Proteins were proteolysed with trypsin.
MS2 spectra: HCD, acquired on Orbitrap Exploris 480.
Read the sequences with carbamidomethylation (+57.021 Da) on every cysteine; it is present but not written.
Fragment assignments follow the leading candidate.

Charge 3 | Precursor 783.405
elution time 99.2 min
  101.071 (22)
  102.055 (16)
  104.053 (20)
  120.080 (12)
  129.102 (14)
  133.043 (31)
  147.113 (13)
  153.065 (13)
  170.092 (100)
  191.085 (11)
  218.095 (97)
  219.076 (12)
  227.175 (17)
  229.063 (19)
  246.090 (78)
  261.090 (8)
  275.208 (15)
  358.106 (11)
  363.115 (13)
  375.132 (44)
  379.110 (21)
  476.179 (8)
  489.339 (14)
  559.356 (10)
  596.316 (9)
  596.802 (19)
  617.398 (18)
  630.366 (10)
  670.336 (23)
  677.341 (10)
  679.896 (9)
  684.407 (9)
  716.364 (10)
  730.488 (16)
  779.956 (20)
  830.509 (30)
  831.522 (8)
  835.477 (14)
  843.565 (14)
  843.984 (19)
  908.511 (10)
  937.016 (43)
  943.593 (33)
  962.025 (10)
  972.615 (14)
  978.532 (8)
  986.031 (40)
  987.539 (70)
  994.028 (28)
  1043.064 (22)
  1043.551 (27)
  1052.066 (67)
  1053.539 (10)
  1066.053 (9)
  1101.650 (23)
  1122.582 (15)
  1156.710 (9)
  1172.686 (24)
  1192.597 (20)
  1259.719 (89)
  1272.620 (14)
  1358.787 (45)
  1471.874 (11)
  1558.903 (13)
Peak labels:
y1: 147.113
y2: 275.208
y4: 489.339
y5: 617.398
y6: 730.488
y7: 843.565
y8: 972.615
y9: 1101.650
y10: 1172.686
y11: 1259.719
y11²⁺: 630.366
y12: 1358.787
y12²⁺: 679.896
y13: 1471.874
y14: 1558.903
y14²⁺: 779.956
y15²⁺: 843.984
y16²⁺: 908.511
y17²⁺: 937.016
y18²⁺: 987.539
y19²⁺: 1052.066
b2: 246.090
b3: 375.132
b4: 476.179
y1-H2O: 129.102
y15-NH3²⁺: 835.477
y18-H2O²⁺: 978.532
y19-H2O²⁺: 1043.064
y19-NH3²⁺: 1043.551
b2-NH3: 229.063
b3-NH3: 358.106
a2: 218.095
LI internal: 227.175
ME internal: 261.090
imm(Q): 101.071
imm(E): 102.055
imm(M): 104.053
Candidate sequences: {"NMETGEQSLVSAEELIQTLKK": 0.99}
Modifications: none
Elemental formula: C99H170N26O37S
Theoretical neutral mass: 2347.1941 Da
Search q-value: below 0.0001
From protein: Histidine--tRNA ligase (hisS, A0A6N2VE59)
Position in protein: 434-454
Precursor neutral mass: 2347.193 Da